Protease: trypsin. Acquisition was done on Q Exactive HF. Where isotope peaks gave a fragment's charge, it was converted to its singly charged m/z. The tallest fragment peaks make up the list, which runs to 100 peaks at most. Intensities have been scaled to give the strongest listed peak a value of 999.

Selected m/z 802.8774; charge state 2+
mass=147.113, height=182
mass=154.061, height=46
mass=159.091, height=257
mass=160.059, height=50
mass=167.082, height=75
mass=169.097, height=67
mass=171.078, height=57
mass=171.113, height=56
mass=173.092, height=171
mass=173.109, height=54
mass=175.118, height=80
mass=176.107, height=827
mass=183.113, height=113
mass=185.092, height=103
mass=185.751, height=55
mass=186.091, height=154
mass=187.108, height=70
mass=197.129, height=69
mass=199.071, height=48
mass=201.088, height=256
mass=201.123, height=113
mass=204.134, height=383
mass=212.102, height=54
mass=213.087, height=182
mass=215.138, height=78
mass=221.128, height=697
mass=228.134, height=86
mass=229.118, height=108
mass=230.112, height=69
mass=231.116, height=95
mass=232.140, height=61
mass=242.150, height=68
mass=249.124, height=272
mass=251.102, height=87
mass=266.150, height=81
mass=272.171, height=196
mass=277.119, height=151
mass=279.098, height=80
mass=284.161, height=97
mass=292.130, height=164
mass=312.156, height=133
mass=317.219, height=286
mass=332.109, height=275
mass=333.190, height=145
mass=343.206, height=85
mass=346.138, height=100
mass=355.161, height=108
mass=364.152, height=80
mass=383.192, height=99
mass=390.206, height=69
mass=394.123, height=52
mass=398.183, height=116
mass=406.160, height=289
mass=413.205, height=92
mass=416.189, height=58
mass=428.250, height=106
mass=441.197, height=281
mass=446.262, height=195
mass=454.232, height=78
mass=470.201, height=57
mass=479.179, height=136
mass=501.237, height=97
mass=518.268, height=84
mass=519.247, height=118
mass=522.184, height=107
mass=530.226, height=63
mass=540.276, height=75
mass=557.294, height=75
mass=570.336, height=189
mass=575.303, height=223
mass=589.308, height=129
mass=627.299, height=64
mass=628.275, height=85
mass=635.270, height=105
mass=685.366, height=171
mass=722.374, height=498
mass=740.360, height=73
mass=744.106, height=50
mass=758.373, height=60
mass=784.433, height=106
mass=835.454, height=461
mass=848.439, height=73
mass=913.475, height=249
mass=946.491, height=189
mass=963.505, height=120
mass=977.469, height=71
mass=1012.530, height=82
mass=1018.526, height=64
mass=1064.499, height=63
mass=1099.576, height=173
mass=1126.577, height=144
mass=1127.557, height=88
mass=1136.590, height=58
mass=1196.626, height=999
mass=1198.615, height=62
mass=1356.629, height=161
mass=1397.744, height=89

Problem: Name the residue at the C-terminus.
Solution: K = lysine.

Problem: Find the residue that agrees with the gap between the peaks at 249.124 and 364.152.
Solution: The distance between the peaks is 115.028, which fits the residue mass of aspartate (D), 115.027.

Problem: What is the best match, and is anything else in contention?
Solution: FTDDYQLFEELGK - 99%

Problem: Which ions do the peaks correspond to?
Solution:
mz,ion
221.128,a2+
722.374,y6+
835.454,y7+
204.134,y2+
406.160,internal FEE
317.219,y3+
332.109,internal TDD
249.124,b2+
575.303,y5+
446.262,y4+
946.491,y8-NH3+
147.113,y1+
1356.629,y11+
1126.577,y9+
479.179,b4+
963.505,y8+
519.247,internal LFEE
522.184,internal DDYQ
428.250,y4-H2O+
346.138,b3-H2O+
231.116,b2-H2O+
364.152,b3+
557.294,y5-H2O+
187.108,y2-NH3+
394.123,internal DDY